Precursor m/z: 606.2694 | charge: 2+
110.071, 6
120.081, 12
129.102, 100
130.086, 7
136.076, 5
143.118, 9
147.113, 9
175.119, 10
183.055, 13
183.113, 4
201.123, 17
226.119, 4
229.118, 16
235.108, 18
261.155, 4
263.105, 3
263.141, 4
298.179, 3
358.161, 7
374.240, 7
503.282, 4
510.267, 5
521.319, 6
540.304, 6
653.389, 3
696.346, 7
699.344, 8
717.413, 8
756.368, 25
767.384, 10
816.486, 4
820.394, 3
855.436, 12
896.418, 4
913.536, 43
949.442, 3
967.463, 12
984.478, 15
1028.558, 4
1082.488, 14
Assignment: DFENSMNQVK (0.90)
Modified residues: none | Precursor mass error: -3.8 ppm | Bonds covered: 4 of 9 | Observed mass: 1210.524 Da
Peak annotations: 147.113 -> y1, 374.240 -> y3, 820.394 -> y7, 949.442 -> y8, 263.105 -> b2, 129.102 -> y1-H2O, 130.086 -> y1-NH3, 235.108 -> a2, 120.081 -> immonium F
Probable second peptide in the scan: KDAEAWFTSR, charge 2, m/z 605.80; its peaks: 175.119 -> y1, 510.267 -> y4, 696.346 -> y5, 767.384 -> y6, 967.463 -> y8, 1082.488 -> y9

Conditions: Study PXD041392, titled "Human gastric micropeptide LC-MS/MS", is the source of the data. Sampled organism(s): Homo sapiens. Recorded for this sample: extract: 3-10 kDa ultrafiltration fraction. Enzyme: trypsin. The instrument in this experiment was Orbitrap Fusion Lumos; ions were fragmented by HCD.